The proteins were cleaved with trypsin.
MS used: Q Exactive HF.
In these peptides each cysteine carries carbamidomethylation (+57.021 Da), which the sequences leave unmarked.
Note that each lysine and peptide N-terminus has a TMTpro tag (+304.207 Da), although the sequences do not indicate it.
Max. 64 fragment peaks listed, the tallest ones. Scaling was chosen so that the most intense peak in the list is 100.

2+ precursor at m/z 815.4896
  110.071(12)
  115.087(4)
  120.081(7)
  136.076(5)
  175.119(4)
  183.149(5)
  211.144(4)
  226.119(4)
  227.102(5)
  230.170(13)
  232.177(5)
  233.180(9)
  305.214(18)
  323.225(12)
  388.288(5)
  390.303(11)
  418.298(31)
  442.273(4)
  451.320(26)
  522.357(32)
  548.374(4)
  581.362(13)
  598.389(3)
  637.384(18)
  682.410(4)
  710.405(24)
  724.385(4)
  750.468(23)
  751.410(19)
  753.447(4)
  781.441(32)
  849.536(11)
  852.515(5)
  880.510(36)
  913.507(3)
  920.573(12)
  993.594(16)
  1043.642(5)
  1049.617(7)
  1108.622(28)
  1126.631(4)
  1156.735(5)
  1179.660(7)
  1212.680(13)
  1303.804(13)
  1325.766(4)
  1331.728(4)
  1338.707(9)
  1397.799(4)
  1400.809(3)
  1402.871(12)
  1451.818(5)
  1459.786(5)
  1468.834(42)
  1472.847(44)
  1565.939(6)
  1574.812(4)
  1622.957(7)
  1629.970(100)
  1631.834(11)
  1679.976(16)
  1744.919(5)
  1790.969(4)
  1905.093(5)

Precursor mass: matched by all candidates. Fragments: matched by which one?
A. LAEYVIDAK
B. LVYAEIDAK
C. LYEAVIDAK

C, LYEAVIDAK. Matched b and y ions: 12 for A, 10 for B and 16 for C.

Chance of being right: 99%
Ions assigned: Imm-Y = 136.076, intact tag = 305.214, a1 = 390.303, b1 = 418.298, y1 = 451.320, y2 = 522.357, b2 = 581.362, y3 = 637.384, a3 = 682.410, b3 = 710.405, y4 = 750.468, a4 = 753.447, b4 = 781.441, y5 = 849.536, a5 = 852.515, b5 = 880.510, y6 = 920.573, b6 = 993.594, y7 = 1049.617, b7 = 1108.622, b8 = 1179.660, y8 = 1212.680, precursor = 1629.970